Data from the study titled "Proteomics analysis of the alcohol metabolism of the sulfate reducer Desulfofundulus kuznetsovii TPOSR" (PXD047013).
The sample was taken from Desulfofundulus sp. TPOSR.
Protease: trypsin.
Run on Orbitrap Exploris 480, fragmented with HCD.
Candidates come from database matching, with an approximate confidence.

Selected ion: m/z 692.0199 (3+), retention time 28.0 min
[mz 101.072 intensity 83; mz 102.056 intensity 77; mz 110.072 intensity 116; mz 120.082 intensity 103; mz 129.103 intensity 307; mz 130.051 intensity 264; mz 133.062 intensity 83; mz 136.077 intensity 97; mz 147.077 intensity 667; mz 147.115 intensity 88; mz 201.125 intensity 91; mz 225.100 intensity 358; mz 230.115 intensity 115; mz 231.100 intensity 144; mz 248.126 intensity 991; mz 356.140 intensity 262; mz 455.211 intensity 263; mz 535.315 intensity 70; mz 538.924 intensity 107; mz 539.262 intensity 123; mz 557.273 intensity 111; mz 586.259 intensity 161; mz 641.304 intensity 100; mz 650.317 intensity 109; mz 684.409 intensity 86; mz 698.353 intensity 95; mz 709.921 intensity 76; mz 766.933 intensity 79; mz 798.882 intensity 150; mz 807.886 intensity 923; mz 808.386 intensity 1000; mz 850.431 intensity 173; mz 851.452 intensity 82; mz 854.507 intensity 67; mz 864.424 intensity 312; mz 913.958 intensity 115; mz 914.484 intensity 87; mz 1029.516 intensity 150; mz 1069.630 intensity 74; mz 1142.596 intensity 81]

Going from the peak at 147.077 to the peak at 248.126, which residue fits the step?
They sit 101.049 apart, and that matches threonine (T) (residue mass 101.048).

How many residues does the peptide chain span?
19 residues in total.

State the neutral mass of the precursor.
In daltons, 2073.038, from (m/z − 1.00728) × 3.

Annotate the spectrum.
y1 +Q at 147.077; y2 +T at 248.126; b2 +SH at 225.100; b3 +M at 356.140; b4 +V at 455.211; b5 +M at 586.259; b12²⁺ at 650.317; b15²⁺ +ISD at 807.886; b16²⁺ +L at 864.424; b17²⁺ +V at 913.958; y1-NH3 at 130.051; y2-H2O at 230.115; y2-NH3 at 231.100; y16-NH3²⁺ at 851.452; b12-H2O²⁺ at 641.304; b15-H2O²⁺ at 798.882; internal-IS at 201.125; Imm-Q at 101.072; Imm-H at 110.072; b15²⁺ M+1 at 808.386

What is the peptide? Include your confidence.
SHMVMPHGIHATISDLVTQ
Certainty: high